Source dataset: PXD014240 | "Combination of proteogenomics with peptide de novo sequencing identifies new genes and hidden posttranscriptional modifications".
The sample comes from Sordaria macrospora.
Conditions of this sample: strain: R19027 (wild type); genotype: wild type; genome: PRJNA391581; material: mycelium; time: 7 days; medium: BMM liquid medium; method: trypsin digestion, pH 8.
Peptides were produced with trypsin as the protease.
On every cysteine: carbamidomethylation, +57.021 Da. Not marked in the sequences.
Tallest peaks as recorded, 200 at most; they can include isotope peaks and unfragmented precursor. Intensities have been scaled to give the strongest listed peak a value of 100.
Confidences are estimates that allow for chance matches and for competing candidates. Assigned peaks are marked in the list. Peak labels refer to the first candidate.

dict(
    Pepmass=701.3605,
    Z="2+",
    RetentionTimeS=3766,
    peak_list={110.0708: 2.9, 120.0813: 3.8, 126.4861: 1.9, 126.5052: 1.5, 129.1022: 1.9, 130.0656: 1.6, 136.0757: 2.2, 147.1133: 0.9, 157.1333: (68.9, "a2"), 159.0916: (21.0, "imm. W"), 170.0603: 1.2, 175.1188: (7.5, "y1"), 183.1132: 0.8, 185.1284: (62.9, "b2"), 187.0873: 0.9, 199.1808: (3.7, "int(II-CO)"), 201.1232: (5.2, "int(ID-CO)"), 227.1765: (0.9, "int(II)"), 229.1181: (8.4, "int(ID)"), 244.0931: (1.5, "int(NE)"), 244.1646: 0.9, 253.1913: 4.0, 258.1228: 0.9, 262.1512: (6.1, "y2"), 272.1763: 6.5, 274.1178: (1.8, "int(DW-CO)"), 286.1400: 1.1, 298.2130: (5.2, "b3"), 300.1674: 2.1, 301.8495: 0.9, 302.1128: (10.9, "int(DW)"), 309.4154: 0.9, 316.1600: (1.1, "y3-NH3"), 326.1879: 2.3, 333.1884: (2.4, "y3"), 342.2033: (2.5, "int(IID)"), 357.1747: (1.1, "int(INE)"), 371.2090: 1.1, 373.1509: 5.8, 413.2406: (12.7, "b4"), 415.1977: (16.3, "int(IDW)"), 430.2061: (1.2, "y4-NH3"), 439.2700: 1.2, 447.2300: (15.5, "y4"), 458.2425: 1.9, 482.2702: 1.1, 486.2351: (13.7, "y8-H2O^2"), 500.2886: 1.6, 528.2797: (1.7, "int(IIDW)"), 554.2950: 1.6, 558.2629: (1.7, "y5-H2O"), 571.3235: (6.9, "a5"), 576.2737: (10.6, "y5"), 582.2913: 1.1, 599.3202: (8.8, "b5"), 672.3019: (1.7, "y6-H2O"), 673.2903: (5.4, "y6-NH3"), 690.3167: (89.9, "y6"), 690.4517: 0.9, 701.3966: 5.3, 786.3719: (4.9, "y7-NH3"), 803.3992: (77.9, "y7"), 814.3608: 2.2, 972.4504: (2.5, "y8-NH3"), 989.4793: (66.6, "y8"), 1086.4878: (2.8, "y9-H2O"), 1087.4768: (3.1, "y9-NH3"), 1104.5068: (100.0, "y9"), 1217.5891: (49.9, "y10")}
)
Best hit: AIIDWINENASR, almost certain
PTMs: none
Elemental formula: C61H96N18O20
Theoretical neutral mass: 1400.7048 Da
Intensity explained: 92%
Cleavages seen: 10 of 11
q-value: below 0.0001
Peptide ends: one end was not made by the enzyme